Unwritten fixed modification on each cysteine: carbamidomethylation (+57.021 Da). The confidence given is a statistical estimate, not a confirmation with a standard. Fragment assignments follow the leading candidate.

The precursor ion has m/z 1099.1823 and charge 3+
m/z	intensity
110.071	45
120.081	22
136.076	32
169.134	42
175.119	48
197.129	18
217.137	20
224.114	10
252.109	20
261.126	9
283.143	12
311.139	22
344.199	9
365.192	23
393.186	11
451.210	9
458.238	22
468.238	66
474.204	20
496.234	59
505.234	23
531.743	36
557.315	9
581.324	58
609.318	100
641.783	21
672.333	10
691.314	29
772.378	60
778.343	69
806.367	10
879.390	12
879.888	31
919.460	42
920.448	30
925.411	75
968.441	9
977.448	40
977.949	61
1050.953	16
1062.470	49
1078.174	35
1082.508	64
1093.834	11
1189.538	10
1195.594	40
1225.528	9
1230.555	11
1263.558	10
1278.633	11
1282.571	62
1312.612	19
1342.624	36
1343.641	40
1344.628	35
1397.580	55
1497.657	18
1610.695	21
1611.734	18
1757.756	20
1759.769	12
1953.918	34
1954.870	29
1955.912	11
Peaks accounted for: 175.12: y1, 505.23: y4, 691.31: y5, 778.34: y6, 925.41: y7, 1062.47: y8, 531.74: y8++, 1225.53: y9, 1282.57: y10, 641.78: y10++, 1397.58: y11, 1610.70: y13, 1757.76: y14, 879.39: y14++, 1953.92: y16, 977.45: y16++, 1050.95: y17++, 496.23: b4, 609.32: b5, 772.38: b6, 919.46: b7, 1082.51: b8, 1195.59: b9, 1342.62: b10, 968.44: y16-H2O++, 1278.63: b10-CH4SO, 217.14: a2, 468.24: a4, 581.32: a5, 169.13: internal PV-CO, 197.13: internal PV, 224.11: internal NH-CO, 252.11: internal NH, 261.13: internal IM(ox), 283.14: internal YF-CO, 311.14: internal YF, 365.19: internal LNH, 458.24: internal PVFN, 474.20: internal YFY, 672.33: internal PVFNVD, 110.07: imm H, 120.08: imm F, 136.08: imm Y, 977.95: y16++ M+1
Ranking:
1. MLNHLYFYIM(ox)PVFNVDGYHFSWTNDR (90%)
Modifications: oxidation on M10
Error: +5.9 ppm
Backbone bonds with an ion: 18 of 25
From protein: Carboxypeptidase A6 (CPA6, Q8N4T0)
Neutral mass: 3294.525 Da
Stretches of unproven order: M1-H4, P11-V12, N14-V15, T23-D25

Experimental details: Sample origin: Homo sapiens. Protease for the digest: trypsin. Fragmentation type: HCD.